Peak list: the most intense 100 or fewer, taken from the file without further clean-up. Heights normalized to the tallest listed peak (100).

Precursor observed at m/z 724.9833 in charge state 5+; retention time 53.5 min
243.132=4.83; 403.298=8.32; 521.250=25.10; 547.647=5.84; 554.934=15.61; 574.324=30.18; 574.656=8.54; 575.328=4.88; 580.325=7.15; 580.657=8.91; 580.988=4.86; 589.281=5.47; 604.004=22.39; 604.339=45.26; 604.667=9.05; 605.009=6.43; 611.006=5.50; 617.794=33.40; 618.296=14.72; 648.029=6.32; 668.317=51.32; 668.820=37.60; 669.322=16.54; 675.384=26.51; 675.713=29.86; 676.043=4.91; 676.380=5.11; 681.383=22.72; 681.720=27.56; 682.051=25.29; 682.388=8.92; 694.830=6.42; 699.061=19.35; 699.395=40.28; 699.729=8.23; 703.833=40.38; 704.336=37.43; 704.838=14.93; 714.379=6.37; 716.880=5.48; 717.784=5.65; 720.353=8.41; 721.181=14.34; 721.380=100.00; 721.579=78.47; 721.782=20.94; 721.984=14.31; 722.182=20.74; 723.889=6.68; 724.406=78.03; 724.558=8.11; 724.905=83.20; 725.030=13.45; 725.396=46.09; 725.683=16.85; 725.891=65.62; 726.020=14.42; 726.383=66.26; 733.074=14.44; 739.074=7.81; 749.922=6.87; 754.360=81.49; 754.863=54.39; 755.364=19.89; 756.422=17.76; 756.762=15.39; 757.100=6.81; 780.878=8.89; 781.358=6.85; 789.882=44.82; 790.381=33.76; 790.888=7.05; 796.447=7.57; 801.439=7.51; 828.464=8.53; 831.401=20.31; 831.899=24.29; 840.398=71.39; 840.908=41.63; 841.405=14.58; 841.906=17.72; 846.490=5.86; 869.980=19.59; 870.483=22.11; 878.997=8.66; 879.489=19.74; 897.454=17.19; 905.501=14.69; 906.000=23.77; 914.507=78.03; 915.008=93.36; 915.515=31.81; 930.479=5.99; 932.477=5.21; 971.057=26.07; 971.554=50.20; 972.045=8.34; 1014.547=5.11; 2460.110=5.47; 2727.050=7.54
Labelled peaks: 721.380 = precursor-NH3^5 | 915.008 = b(18)++ 13C | 754.360 = y(14)++ | 721.579 = precursor-NH3^5 13C | 914.507 = b(18)++ | 840.398 = y(16)++ | 754.863 = y(14)++ 13C | 668.317 = y(12)++ | 971.554 = b(19)++ 13C | 789.882 = y(15)++ | 703.833 = y(13)++ | 668.820 = y(12)++ 13C | 704.336 = y(13)++ 13C | 790.381 = y(15)++ 13C | 617.794 = y(11)++ | 915.515 = b(18)++ 13C2 | 681.720 = b(20)+++ 13C | 971.057 = b(19)++ | 682.051 = b(20)+++ 13C2 | 831.899 = y(16)-NH3++ | 906.000 = b(18)-NH3++ | 681.383 = b(20)+++ | 870.483 = b(17)-H2O++ 13C | 721.782 = precursor-NH3^5 13C2 | 831.401 = y(16)-H2O++ | 755.364 = y(14)++ 13C2 | 869.980 = b(17)-H2O++ | 669.322 = y(12)++ 13C2 | 704.838 = y(13)++ 13C2 | 618.296 = y(11)++ 13C | 905.501 = b(18)-H2O++ | 721.181 = precursor-H2O^5 | 721.984 = precursor-NH3^5 13C3 | 682.388 = b(20)+++ 13C3 | 780.878 = y(15)-H2O++ | 878.997 = b(17)++ | 828.464 = b(16)++ | 790.888 = y(15)++ 13C2 | 781.358 = y(15)-NH3++ | 694.830 = y(13)-H2O++ | 589.281 = y(10)++ | 932.477 = y(18)++
Plausible peptides:
* KLHGLQAILVHEASGTTAITATATGYQESHLSSAR as its M+1 isotope (90%)
Formula: C156H255N47O52 | Monoisotopic mass: 3618.8754 Da | Matched intensity: 56% | Bonds covered: 10 of 34 | Species: Homo sapiens | Precursor neutral mass: 3619.880 Da (M+1 peak)

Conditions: The origin of the sample is Homo sapiens. Proteins were cut into peptides with trypsin. Method used for fragmentation: HCD.